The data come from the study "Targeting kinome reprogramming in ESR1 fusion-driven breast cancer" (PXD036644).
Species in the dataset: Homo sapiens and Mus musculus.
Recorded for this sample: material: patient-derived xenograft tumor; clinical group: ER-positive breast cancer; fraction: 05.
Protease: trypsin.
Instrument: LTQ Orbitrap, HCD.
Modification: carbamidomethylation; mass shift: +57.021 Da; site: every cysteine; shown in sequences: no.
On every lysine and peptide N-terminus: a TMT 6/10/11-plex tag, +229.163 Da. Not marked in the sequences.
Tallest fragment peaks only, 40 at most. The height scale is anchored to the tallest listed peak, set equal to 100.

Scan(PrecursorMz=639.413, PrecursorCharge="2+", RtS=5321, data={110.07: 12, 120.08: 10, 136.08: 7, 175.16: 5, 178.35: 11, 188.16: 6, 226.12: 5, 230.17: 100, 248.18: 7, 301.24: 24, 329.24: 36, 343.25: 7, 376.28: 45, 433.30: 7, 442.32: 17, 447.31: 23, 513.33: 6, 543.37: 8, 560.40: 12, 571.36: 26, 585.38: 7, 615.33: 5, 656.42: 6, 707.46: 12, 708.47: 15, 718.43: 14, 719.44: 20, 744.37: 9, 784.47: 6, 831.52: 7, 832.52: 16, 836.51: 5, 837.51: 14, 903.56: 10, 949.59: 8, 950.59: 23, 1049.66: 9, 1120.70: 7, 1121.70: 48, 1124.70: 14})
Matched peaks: y1 (376.28), y2 (447.31), y3 (560.40), y4 (707.46), y5 (836.51), y6 (949.59), b1 (329.24), b2 (442.32), b3 (571.36), b4 (718.43), b5 (831.52), a1 (301.24), a3 (543.37), Imm-F (120.08), tag ion (230.17)
Top candidate: VLEFLAK (prob. 99%)
Mods: only the fixed ones
Calculated mass: 1276.8161 Da
Matched intensity: 55%
Cleavages seen: 6 of 6